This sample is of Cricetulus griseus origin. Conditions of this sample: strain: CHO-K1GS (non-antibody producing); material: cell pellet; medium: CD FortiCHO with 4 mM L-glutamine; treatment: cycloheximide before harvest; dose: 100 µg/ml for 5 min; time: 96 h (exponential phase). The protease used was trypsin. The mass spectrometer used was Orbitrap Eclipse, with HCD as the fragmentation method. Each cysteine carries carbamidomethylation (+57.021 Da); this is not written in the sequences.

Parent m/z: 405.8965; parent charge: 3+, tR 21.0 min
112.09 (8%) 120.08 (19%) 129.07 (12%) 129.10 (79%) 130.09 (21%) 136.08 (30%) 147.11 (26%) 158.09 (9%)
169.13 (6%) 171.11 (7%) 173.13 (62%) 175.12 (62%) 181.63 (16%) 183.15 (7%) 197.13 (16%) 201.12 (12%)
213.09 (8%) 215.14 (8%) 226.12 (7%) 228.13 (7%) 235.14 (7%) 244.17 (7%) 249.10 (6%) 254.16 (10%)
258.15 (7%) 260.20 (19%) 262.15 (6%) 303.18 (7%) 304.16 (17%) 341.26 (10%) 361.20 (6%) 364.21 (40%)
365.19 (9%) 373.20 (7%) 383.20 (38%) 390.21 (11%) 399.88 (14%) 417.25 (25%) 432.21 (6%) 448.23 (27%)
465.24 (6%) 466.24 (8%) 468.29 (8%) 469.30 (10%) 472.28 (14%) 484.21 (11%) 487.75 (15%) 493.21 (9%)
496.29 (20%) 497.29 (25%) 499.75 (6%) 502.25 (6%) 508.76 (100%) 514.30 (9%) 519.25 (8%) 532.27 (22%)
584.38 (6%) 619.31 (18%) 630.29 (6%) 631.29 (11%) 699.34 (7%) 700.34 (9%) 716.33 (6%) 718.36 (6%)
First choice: KIVQQSDLER - 99%
Modified residues: none
Formula: C51H90N16O18
Monoisotopic mass: 1214.6619 Da
Precursor error: +4.7 ppm
Bond coverage: 7 of 9
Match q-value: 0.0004
Measured neutral mass: 1214.668 Da
Order not fixed by the main ion series: K1-I2
What each peak is: Imm-R-17 112.09 | y1-17 158.09 | y1 175.12 | y2 304.16 | b3 341.26 | y3 417.25 | y8^2+ 487.75 | y4 532.27 | y5 619.31
Further peaks fit a co-eluting peptide: RPEIPTEQSR (3+), giving b2 254.16 | y2 262.15 | b3 383.20 | y3 390.21 | b4 496.29 | y4 519.25